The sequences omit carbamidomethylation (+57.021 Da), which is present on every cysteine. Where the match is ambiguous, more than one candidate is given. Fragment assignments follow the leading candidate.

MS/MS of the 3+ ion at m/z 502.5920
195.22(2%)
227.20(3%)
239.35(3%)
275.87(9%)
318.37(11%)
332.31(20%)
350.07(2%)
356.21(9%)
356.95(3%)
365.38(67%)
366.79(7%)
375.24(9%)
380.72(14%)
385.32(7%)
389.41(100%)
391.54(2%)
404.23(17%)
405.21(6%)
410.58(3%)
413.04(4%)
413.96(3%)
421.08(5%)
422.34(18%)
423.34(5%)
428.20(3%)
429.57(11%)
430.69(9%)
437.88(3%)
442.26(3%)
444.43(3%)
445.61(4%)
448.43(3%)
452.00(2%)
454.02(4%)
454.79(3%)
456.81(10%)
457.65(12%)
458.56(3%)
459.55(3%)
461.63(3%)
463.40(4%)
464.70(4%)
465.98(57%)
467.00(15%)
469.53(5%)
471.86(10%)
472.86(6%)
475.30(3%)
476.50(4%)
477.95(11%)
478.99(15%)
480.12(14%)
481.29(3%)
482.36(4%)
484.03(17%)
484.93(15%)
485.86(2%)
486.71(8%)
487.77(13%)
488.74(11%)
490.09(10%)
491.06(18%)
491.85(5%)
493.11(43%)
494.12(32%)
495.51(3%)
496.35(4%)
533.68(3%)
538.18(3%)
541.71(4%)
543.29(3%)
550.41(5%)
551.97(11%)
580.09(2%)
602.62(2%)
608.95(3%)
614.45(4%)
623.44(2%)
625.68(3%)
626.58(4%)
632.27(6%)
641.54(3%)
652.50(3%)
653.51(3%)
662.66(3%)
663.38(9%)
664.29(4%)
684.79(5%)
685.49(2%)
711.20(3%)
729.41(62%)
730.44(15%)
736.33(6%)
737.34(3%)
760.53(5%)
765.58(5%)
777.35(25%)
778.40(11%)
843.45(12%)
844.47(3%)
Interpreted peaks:
  275.87 b4(2+)
  332.31 b5(2+)
  365.38 y6(2+)
  389.41 b6(2+)
  404.23 y3
  405.21 y3 13C
  422.34 y7(2+) or b3
  478.99 y8(2+)
  551.97 b9(2+)
  632.27 y5
  663.38 b5
  664.29 b5 13C
  729.41 y6
  730.44 y6 13C
  777.35 b6
  778.40 b6 13C
  843.45 y7
  844.47 y7 13C
Possible peptides:
1. HFHQLNPEVTQR - 99%
Modified residues: none; Theoretical neutral mass: 1504.7535 Da; Precursor mass error: +0.4 ppm; Share of listed intensity explained: 42%; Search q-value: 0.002; From protein: Polyamine-modulated factor 1 (Pmf1, Q9CPV5); Protein positions: 61-72; Organism: Mus musculus; Observed mass: 1504.754 Da; Stretches of unproven order: H1-Q4, E8-V9, T10-R12

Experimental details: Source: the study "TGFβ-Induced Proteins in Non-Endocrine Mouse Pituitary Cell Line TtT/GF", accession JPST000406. Material from Mus musculus was analysed. Experimental condition: strain: TtT/GF; material: cultured cells; silac mix: vehicle (light) and TGFβ (heavy); fraction: fraction 14. Cleavage enzyme: trypsin. Instrument used: LTQ Orbitrap. Low-resolution MS/MS; allow 0.5 m/z on fragment masses.